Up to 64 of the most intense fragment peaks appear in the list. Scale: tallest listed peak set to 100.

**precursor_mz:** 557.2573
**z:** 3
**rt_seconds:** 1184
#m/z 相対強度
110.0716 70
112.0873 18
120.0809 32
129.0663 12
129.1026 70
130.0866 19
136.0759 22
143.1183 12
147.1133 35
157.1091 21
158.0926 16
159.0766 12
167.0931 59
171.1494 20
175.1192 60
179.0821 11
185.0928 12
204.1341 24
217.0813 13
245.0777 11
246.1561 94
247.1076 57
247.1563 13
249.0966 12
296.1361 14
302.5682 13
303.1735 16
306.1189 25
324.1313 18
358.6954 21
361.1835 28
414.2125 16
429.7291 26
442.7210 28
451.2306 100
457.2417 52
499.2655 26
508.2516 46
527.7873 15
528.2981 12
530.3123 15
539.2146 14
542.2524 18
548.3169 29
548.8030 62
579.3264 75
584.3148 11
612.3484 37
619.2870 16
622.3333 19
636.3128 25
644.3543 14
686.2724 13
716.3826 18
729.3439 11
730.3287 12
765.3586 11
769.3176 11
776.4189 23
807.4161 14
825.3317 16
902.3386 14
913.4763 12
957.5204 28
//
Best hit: (cam)-HEEKEDEHGFISR
Confidence: very weak
Next best: H(cam)EEKEDEHGFISR (very weak); HE(cam)EKEDEHGFISR (very weak)
Positional isomers that this scan does not fully resolve.
Fragment assignments (best match): 110.0716 = imm H, 112.0873 = imm R-17, 120.0809 = imm F, 157.1091 = y_1-18, 158.0926 = y_1-17, 167.0931 = a_1, 175.1192 = y_1, 296.1361 = a_2, 306.1189 = b_2-18, 324.1313 = b_2, 358.6954 = y_6(2+), 414.2125 = y_7-18(2+), 579.3264 = y_5, 716.3826 = y_6, 729.3439 = y_12-18(2+), 825.3317 = b_6

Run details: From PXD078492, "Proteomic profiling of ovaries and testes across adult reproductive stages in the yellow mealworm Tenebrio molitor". Sample species: Tenebrio molitor. Conditions of this sample: material: ovary; time: 1 days post-eclosion. The proteins had been digested by trypsin. Fragmentation by HCD; spectra measured on Q Exactive HF.